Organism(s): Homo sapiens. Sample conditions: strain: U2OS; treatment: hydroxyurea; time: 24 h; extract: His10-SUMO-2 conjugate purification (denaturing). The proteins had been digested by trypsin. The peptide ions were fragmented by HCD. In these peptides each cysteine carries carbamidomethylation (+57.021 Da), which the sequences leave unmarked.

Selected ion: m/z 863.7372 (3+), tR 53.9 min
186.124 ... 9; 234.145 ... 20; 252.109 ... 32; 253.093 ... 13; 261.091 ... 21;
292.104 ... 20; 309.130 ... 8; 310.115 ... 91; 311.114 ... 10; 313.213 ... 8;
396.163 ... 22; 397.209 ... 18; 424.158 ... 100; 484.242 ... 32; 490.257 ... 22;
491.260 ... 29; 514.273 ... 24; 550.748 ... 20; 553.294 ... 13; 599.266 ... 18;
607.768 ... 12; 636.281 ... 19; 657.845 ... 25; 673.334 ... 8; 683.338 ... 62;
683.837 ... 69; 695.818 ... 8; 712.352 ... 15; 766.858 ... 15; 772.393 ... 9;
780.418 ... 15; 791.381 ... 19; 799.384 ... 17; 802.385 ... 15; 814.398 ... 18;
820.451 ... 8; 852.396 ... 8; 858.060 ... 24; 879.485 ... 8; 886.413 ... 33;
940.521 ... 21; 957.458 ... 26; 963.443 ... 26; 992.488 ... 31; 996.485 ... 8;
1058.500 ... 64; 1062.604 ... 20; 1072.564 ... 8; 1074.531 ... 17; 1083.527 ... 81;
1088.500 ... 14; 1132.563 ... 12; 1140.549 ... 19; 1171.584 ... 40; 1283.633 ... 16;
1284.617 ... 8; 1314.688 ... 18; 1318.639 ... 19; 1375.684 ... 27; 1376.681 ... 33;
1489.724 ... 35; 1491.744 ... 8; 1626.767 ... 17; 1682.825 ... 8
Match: DGHNPTGNGLHNGFLTASSLDSYSK
Match probability: 0.99
Mods: none | Error: +0.2 ppm | Bonds covered: 16 of 24 | From protein: Zinc finger protein 532 (ZNF532, Q9HCE3) | Protein positions: 80-104 | Species: Homo sapiens | Order not shown by the fragments: D1-H3, P5-L10, S24-K25
Matched peaks:
234.145	y2
397.209	y3
484.242	y4
599.266	y5
712.352	y6
799.384	y7
886.413	y8
957.458	y9
1058.500	y10
1171.584	y11
1318.639	y12
1375.684	y13
1489.724	y14
1626.767	y15
1083.527	y21 2+
1140.549	y22 2+
310.115	b3
424.158	b4
550.748	b11 2+
607.768	b12 2+
636.281	b13 2+
852.396	b17 2+
1074.531	y21-H2O 2+
292.104	b3-H2O
1088.500	b22-NH3 2+
396.163	a4
858.060	precursor-NH3 3+
252.109	internal HN
309.130	internal GHN
1376.681	y13 isotope